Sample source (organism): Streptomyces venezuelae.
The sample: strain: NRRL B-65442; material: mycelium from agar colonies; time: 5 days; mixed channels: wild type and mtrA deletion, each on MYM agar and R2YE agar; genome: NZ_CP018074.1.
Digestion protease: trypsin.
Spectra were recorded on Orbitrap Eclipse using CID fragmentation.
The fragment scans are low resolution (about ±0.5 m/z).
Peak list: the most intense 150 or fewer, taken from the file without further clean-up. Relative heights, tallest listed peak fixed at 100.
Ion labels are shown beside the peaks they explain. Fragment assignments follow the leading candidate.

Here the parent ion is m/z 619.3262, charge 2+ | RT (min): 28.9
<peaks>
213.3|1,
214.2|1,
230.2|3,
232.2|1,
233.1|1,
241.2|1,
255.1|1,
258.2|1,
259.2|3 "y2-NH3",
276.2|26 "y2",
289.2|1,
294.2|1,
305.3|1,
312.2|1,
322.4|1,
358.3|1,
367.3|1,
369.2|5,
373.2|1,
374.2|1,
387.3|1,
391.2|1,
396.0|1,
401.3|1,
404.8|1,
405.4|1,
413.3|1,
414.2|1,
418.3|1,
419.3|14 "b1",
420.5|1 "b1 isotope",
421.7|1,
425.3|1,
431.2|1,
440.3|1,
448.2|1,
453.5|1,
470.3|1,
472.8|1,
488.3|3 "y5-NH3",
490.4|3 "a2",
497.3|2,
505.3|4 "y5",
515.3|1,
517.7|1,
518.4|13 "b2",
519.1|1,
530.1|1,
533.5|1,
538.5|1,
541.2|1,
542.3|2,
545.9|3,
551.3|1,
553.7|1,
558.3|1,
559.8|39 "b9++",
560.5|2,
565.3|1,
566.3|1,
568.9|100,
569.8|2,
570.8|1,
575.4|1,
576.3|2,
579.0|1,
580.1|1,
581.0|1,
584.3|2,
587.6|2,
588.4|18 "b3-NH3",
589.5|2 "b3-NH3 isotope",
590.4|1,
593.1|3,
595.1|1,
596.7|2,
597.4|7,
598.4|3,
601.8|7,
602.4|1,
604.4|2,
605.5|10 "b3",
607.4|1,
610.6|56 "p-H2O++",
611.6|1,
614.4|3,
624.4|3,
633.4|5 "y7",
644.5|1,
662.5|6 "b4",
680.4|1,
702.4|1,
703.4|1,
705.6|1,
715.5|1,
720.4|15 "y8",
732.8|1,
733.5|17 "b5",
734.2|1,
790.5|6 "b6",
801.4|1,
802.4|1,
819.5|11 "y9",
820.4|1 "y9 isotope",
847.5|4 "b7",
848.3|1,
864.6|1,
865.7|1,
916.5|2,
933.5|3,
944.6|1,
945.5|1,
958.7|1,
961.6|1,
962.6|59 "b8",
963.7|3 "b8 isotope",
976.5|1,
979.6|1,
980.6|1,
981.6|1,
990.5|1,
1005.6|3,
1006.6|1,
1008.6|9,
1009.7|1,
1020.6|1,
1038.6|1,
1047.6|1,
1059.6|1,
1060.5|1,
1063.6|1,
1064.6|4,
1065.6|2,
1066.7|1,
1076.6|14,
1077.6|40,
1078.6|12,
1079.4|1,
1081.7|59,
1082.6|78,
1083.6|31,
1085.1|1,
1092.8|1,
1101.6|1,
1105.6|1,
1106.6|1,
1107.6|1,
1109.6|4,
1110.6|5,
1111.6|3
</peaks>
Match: [TMTpro]-NVSGAGGDRT
Confidence: 0.99
Not ruled out: none
Calculated mass: 1236.6383 Da; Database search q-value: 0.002